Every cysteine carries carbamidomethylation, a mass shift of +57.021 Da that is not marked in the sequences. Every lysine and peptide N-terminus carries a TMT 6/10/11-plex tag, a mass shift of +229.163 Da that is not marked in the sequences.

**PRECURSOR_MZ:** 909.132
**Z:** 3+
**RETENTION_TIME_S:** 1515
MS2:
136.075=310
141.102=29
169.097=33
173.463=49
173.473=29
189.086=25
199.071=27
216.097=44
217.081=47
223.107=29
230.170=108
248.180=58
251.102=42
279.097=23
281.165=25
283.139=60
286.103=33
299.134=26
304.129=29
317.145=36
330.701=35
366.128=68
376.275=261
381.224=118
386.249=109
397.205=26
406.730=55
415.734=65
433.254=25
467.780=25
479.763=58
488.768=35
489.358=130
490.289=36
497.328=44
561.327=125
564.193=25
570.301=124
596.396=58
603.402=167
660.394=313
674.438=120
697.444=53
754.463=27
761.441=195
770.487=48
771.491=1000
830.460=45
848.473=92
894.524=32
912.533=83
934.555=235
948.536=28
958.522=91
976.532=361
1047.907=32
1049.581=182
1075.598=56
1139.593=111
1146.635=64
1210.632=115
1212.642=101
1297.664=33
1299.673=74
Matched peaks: 136.075 is Y immonium, 141.102 is int(PA-CO), 169.097 is int(PA), 189.086 is int(TS), 199.071 is int(SE-H2O), 216.097 is int(SQ), 217.081 is int(SE), 223.107 is int(SY-CO), 230.170 is whole tag, 251.102 is int(SY), 279.097 is int(YD), 283.139 is int(PAN), 299.134 is int(TSQ-H2O), 317.145 is int(TSQ), 366.128 is int(SYD), 376.275 is y1, 386.249 is y5 2+, 467.780 is y6 2+, 489.358 is y2, 490.289 is b2, 497.328 is b3-CH4SO, 561.327 is b3, 596.396 is b4-CH4SO, 603.402 is y3, 660.394 is b4, 674.438 is y4, 697.444 is b5-CH4SO, 754.463 is y5-NH3, 761.441 is b5, 771.491 is y5, 830.460 is b6-H2O, 848.473 is b6, 912.533 is b7-CH4SO, 934.555 is y6, 948.536 is a7, 958.522 is b7-H2O, 976.532 is b7, 1049.581 is y7, 1075.598 is b8-CH4SO, 1139.593 is b8, 1146.635 is b9-CH4SO, 1210.632 is b9, 1212.642 is y8, 1297.664 is b10, 1299.673 is y9
Proposed peptide: M[+15.9949]LAVTSQYASESYDYPANLK (almost certain, 99%)
Modifications: oxidation on M1
Elemental formula: C116[13C]8H191N25[15N]2O39S
Intensity explained: 85%
Bonds covered: 18 of 19
Protein match: Putative golgi vesicle protein (CTHT_0032960, G0S5H3)
Location: 63-82
Order not fixed by the main ion series: M1-L2

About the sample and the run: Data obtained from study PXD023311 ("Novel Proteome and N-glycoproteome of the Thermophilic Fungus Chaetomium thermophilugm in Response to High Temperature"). Sample origin: Thermochaetoides thermophila. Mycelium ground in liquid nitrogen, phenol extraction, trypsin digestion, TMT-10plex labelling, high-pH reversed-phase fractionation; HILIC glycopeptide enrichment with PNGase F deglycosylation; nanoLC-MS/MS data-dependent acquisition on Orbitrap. Digestion was done with trypsin. Spectra were recorded on Q Exactive Plus using HCD fragmentation.